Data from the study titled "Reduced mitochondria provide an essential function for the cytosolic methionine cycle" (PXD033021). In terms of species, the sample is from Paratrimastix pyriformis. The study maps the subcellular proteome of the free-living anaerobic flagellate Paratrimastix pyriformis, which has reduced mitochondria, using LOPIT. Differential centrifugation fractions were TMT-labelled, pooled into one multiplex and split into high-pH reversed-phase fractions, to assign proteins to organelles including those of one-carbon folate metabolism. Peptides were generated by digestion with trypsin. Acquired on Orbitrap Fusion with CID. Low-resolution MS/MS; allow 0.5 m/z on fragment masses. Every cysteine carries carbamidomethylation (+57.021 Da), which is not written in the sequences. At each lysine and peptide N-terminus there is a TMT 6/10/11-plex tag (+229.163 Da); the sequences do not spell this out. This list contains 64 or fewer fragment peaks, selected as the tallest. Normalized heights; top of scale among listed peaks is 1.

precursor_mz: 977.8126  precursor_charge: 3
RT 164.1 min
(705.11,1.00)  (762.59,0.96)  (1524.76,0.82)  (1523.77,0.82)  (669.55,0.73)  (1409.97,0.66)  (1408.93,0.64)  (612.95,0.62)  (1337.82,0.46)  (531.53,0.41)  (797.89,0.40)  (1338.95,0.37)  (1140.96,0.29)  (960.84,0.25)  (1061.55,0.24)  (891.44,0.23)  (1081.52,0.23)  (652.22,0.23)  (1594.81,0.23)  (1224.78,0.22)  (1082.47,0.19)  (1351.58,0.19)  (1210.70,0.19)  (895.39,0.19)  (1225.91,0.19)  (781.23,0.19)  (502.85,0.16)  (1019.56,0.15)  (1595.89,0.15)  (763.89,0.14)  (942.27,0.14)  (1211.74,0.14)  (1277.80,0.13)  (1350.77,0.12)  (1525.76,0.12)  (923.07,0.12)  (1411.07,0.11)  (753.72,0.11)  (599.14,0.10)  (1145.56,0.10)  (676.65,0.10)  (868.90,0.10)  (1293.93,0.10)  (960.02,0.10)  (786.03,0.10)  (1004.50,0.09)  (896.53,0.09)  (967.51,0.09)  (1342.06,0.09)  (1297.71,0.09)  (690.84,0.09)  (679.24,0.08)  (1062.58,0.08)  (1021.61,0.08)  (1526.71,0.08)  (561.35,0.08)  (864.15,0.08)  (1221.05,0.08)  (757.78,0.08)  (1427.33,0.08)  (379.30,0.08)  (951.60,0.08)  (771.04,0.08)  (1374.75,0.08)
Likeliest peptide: AFLDSQLGYLAPQ(+0.98)SEWNECLFGR
Conf.: 85%
Close rivals: AFLDSQLGYLAPQSEWN(+0.98)ECLFGR (prob. 10%)
Molecular formula: C130[13C]4H196N31[15N]O40S; Calculated monoisotopic mass: 2930.4112 Da; Explained intensity: 78%; Backbone bonds with an ion: 17 of 22; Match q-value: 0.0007; Source protein: YgeY family selenium metabolism-linked hydrolase (PAPYR_7431, A0ABQ8UGZ3); Protein positions: 140-162; Protein's organism: Paratrimastix pyriformis; Measured neutral mass: 2930.416 Da; Order not shown by the fragments: A1-L3, S5-Q6, P12-Q13, G22-R23
Interpreted peaks for the first candidate:
* 379.30 = y3
* 531.53 = b8++
* 561.35 = b3
* 612.95 = b9++
* 652.22 = y5
* 669.55 = b10++
* 676.65 = b4
* 705.11 = b11++
* 762.59 = y12++
* 781.23 = y6
* 797.89 = y13++
* 891.44 = b6
* 895.39 = y7
* 896.53 = y7 iso1
* 1004.50 = b7
* 1061.55 = b8
* 1062.58 = b8 iso1
* 1081.52 = y8
* 1082.47 = y8 iso1
* 1140.96 = b18++
* 1210.70 = y9
* 1211.74 = y9 iso1
* 1221.05 = b19++
* 1224.78 = b9
* 1225.91 = b9 iso1
* 1297.71 = y10
* 1337.82 = b10
* 1338.95 = b10 iso1
* 1350.77 = b21++
* 1408.93 = b11
* 1409.97 = b11 iso1
* 1523.77 = y12
* 1524.76 = y12 iso1
* 1594.81 = y13
* 1595.89 = y13 iso1